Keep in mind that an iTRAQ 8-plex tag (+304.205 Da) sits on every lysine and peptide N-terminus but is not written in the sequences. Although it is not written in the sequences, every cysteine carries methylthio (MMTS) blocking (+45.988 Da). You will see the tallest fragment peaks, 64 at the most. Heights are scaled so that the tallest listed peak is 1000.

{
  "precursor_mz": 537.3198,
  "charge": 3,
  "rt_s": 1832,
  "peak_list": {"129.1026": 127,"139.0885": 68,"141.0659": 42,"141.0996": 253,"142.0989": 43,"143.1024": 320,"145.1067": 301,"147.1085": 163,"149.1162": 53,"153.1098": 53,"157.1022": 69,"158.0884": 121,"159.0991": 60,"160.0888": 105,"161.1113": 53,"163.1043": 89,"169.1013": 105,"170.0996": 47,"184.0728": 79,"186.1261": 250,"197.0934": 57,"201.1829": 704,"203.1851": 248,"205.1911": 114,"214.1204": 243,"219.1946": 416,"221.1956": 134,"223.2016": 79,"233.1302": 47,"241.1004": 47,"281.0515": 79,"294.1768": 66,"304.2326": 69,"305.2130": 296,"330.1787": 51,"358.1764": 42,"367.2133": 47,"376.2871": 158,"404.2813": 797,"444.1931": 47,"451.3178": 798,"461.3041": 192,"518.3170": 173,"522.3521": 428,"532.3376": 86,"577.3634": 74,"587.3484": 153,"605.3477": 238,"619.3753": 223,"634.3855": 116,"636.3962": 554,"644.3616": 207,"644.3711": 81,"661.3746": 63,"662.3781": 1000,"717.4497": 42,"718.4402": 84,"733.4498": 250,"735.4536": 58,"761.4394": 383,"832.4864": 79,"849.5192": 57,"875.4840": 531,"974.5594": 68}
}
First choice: VGGSGVNVNAK, 0.99
Modifications: only the fixed ones; Molecular formula: C55[13C]14H120N20[15N]2O21; Monoisotopic mass: 1608.9409 Da; Explained intensity: 56%; Cleavages seen: 10 of 10; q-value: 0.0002; Protein: Neuroblast differentiation-associated protein AHNAK (AHNAK, Q09666); Stretches of unproven order: none
What each peak is:
cleaved tag: 305.2130
a1: 376.2871
b1: 404.2813
y1: 451.3178
b2: 461.3041
b3: 518.3170
y2: 522.3521
a4: 577.3634
b4-18: 587.3484
b4: 605.3477
y3-17: 619.3753
y3: 636.3962
b5-18: 644.3711
b5: 662.3781
y4-18: 717.4497
y4-17: 718.4402
a6: 733.4498
y4: 735.4536
b6: 761.4394
y5-17: 832.4864
y5: 849.5192
b7: 875.4840
b8: 974.5594

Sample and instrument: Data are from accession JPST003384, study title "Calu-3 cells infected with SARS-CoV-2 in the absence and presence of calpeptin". The material is from Homo sapiens. Sample conditions: strain: Calu-3; material: cells. The proteins had been digested by trypsin. Which instrument? TripleTOF 5600.